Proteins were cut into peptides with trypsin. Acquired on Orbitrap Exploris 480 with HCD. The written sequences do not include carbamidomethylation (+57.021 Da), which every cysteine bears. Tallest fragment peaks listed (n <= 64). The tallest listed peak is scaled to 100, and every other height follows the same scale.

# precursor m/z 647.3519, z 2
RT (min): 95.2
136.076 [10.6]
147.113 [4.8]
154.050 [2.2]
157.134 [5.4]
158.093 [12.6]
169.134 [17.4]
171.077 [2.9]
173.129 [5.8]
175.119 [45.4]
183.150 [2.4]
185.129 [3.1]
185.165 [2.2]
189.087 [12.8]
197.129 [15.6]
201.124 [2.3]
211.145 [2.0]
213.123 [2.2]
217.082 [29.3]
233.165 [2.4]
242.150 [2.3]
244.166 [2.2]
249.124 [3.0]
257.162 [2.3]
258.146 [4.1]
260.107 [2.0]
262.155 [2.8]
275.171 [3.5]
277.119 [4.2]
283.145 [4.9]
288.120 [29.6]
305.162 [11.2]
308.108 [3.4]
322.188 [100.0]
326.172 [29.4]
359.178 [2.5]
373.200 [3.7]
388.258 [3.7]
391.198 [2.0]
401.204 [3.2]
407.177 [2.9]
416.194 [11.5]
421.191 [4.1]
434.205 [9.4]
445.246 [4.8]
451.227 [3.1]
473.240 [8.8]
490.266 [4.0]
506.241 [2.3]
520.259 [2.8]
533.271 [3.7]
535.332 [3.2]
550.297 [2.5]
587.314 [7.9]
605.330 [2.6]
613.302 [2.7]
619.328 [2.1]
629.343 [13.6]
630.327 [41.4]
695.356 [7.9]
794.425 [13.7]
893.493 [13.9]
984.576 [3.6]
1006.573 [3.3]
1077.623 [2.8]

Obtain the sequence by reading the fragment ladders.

The 2+ precursor at m/z 647.3519 corresponds to a neutral mass of 1292.689 Da.

y series (read from the C-terminus; start 19.018, water plus a proton):
y1 147.113: +128.095 = K
y2 275.171: +128.058 = Q
y3 388.258: +113.087 = L/I
y5 695.356: +307.098 = a gap, perhaps C(+57.02) + F
y6 794.425: +99.069 = V
y7 893.493: +99.068 = V
y8 1006.573: +113.080 = L/I
y9 1077.623: +71.050 = A
From the last y ion to the whole peptide (MH+): 216.07 = a gap, perhaps D + T, or E + S

With a proton (1.007) as the starting point, the b ladder from the N-terminus reads:
b2 217.082: +216.075 = a gap, perhaps D + T, or E + S
b3 288.120: +71.038 = A
b4 401.204: +113.084 = L/I

What the steps support is [216.075]ALVV[307.098]LQK; they leave the rest open. Leu and Ile weigh the same, so both are written L.

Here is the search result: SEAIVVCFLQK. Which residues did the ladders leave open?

216.075 Da is SE, whose residues add up to 216.075.
307.098 Da is C(+57.02)F, whose residues add up to 307.099.
Total: 1292.680 Da calculated, 1292.689 Da from the precursor.

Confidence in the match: 0.90
Peak labels: 147.113 [y(1)], 189.087 [a(2)], 217.082 [b(2)], 257.162 [y(2)-H2O], 258.146 [y(2)-NH3], 275.171 [y(2)], 288.120 [b(3)], 359.178 [int(VVC)], 388.258 [y(3)], 401.204 [b(4)], 407.177 [int(VCF)], 421.191 [int(CFL)], 506.241 [int(VVCF)], 520.259 [int(VCFL)], 695.356 [y(5)], 794.425 [y(6)], 893.493 [y(7)], 1006.573 [y(8)], 1077.623 [y(9)]